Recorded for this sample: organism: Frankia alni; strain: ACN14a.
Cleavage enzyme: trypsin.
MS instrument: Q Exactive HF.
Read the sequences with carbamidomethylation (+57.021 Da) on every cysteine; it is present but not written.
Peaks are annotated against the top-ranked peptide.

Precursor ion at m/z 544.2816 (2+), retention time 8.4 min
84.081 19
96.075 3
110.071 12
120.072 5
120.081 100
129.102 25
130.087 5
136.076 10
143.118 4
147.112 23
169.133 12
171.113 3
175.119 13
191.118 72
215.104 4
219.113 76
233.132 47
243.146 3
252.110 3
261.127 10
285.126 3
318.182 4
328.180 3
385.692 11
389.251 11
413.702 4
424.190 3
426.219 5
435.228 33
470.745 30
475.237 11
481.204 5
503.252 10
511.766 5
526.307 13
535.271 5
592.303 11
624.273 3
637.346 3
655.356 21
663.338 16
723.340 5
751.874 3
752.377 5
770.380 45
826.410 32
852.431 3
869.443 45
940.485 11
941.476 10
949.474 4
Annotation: {"120.081": "imm. F", "219.113": "b2", "191.118": "a2", "869.443": "y7", "770.380": "y6", "435.228": "y7++", "470.745": "y8++", "129.102": "y1-H2O", "147.112": "y1", "655.356": "y5", "84.081": "imm. K-NH3", "526.307": "y4", "110.071": "imm. H", "389.251": "y3", "385.692": "y6++", "940.485": "y8", "130.087": "y1-NH3", "535.271": "parent-H2O++", "752.377": "y6-H2O", "426.219": "y7-H2O++", "481.204": "int. VDEH", "143.118": "int. AV-CO", "215.104": "int. VD", "318.182": "b3", "328.180": "y5++", "637.346": "y5-H2O", "243.146": "int. NK", "852.431": "y7-NH3", "252.110": "int. HN", "171.113": "int. AV"}
Ranking:
1) FAVDEHNKK - almost certain, 99%
Elemental formula: C48H74N14O15
Precursor error: +2.6 ppm
Measured neutral mass: 1086.549 Da